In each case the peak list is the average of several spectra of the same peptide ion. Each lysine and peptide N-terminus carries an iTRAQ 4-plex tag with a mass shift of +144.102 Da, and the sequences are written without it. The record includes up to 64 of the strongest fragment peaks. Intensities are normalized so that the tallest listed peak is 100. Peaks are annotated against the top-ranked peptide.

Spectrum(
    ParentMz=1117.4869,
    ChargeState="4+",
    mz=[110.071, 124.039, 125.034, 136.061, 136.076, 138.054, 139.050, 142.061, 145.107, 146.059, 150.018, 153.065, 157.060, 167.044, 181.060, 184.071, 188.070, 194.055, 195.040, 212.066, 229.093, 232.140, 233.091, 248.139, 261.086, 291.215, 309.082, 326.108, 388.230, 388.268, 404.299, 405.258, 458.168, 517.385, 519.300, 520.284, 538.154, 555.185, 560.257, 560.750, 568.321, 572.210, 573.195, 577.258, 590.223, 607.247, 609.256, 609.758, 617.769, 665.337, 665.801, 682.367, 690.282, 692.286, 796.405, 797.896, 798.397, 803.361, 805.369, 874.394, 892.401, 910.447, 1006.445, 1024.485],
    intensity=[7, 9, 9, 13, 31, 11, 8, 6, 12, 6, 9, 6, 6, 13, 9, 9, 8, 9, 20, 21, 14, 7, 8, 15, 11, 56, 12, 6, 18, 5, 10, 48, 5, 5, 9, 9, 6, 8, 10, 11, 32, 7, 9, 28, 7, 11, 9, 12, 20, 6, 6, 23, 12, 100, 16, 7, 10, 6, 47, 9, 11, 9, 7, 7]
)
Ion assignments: 136.076 imm. Y | 145.107 tag ion | 229.093 internal NN | 291.215 y1 | 388.230 y2-NH3 | 405.258 y2 | 568.321 y3 | 577.258 b4 | 665.337 y4-NH3 | 682.367 y4 | 692.286 b5 | 796.405 y5 | 805.369 b6 | 874.394 b7-H2O | 892.401 b7 | 910.447 y6 | 1006.445 b8 | 1024.485 y7
Best candidate: ETSDDISNNNINYNNTNYNNTNYNNTNYNNNNYNK
Confidence in the match: fairly high
PTMs: only the fixed ones | Bond coverage: 12 of 34 | Order not fixed by the main ion series: E1-D4, N9-Y28

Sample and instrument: In terms of species, the sample is from Plasmodium falciparum. MS2 fragmentation method: HCD.